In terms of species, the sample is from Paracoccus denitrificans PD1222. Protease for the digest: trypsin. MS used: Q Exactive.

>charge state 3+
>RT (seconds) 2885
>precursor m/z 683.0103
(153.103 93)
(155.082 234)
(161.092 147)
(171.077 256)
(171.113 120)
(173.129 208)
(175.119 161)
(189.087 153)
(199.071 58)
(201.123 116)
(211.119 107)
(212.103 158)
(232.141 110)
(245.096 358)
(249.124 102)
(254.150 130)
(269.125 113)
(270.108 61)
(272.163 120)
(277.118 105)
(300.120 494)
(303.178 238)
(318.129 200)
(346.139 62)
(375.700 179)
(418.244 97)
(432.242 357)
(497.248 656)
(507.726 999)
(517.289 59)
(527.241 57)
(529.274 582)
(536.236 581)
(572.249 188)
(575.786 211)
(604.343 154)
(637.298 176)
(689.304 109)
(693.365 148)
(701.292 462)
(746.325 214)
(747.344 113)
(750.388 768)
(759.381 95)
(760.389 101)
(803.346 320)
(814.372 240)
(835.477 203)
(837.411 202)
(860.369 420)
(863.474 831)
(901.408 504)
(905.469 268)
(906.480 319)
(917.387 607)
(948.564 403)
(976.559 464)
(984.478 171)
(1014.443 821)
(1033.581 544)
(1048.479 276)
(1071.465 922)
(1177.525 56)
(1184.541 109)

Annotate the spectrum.
155.08 [int(PG)], 171.11 [int(GL)], 175.12 [y1], 211.12 [b2-17], 212.10 [int(GPG)], 232.14 [y2], 249.12 [b5^2], 254.15 [int(PVG)], 269.13 [int(GPGG)], 270.11 [int(PGD)], 303.18 [y3], 375.70 [b8^2], 432.24 [b9^2], 497.25 [b5], 507.73 [y11^2], 517.29 [b11^2], 529.27 [y5], 536.24 [y12^2], 689.30 [y6], 693.37 [b7], 746.33 [y7], 750.39 [b8], 803.35 [y8], 835.48 [a9], 860.37 [y9], 863.47 [b9], 917.39 [y10], 948.56 [a10], 976.56 [b10], 1014.44 [y11], 1033.58 [b11], 1071.47 [y12], 1184.54 [y13]

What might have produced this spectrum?
ARPGDPVGLIGPGGGGC[Carbamidomethyl]PEAGR
Confidence: 99%
Other possibilities: none found
Likely co-fragmented peptide: TSEFSIESM[Oxidation]YR [z=2] - 189.09 [b2], 318.13 [b3], 572.25 [y4], 701.29 [y5], 814.37 [y6], 901.41 [y7], 1048.48 [y8], 1177.53 [y9]